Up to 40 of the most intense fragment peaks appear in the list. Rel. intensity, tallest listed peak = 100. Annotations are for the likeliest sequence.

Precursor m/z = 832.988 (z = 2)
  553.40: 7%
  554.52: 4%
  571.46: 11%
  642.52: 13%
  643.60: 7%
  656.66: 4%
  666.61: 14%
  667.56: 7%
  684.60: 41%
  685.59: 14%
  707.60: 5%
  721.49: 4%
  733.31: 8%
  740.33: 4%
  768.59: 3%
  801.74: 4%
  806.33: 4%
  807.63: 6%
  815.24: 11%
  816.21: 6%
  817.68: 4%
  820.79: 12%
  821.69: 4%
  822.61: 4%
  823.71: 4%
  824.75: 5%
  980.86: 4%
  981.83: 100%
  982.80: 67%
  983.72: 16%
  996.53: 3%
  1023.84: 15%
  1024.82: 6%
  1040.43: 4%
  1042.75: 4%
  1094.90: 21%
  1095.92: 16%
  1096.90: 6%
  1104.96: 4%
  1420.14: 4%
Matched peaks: y5 at 642.52; y8 at 981.83; y9 at 1094.90; y12^2+ at 733.31; b5 at 571.46; b6 at 684.60; b9 at 1023.84; b12 at 1420.14; b5-H2O at 553.40; b6-H2O at 666.61; a6 at 656.66; y5 isotope at 643.60; b6 isotope at 685.59; y8 isotope at 982.80; b9 isotope at 1024.82; y9 isotope at 1095.92
Plausible peptides:
  SLQELLPEIPLWVK - 90%
Modified residues: none
Formula: C80H129N17O21
Share of listed intensity explained: 73%
Bond coverage: 5 of 13
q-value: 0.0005
Order taken from the database: S1-L2, Q3-L5, P7-I9, P10-W12, V13-K14

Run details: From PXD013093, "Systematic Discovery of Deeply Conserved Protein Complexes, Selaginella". Organism: Selaginella moellendorffii. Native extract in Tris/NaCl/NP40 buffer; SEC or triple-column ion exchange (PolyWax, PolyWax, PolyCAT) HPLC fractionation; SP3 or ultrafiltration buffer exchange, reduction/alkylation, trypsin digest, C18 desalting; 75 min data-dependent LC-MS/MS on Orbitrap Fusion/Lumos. Recorded for this sample: run type: fraction series; material: green tissue; extract: native protein extract, size exclusion chromatography; fraction: SEC fraction 20. Enzyme: trypsin. For these measurements the instrument was Orbitrap Fusion Lumos. Low-resolution MS/MS; allow 0.5 m/z on fragment masses.